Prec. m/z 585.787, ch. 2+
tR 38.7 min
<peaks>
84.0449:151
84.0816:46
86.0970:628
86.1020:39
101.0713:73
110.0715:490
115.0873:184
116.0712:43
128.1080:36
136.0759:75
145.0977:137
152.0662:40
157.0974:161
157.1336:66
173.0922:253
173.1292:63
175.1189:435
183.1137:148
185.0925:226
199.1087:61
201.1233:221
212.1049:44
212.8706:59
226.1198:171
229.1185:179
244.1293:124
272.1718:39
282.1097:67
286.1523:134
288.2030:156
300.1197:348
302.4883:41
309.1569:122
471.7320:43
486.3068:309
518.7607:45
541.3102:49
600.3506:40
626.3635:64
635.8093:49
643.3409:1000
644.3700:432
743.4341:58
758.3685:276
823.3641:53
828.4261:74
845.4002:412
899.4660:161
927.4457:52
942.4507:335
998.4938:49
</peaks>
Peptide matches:
1. LDPSDPEELR	secure, 99%
Molecular formula: C49H79N13O20
Matched intensity: 54%
Observed mass: 1169.559 Da
Order taken from the database: L1-D2, P6-E8
Assigned peaks: {"y5": 643.3409, "imm(L/I)": 86.0970, "y1": 175.1189, "y7": 845.4002, "int DPS": 300.1197, "y8": 942.4507, "y6": 758.3685, "int PS": 185.0925, "a2": 201.1233, "b2": 229.1185, "int PS-CO": 157.0974, "y2": 288.2030, "imm(E-H2O)": 84.0449, "int DPS-H2O": 282.1097, "y8++": 471.7320}

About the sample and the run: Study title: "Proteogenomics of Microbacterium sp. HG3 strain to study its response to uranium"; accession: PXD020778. Sample: Microbacterium sp. Conditions of this sample: strain: HG3. Enzyme used for proteolysis: trypsin. The instrument used was Q Exactive HF.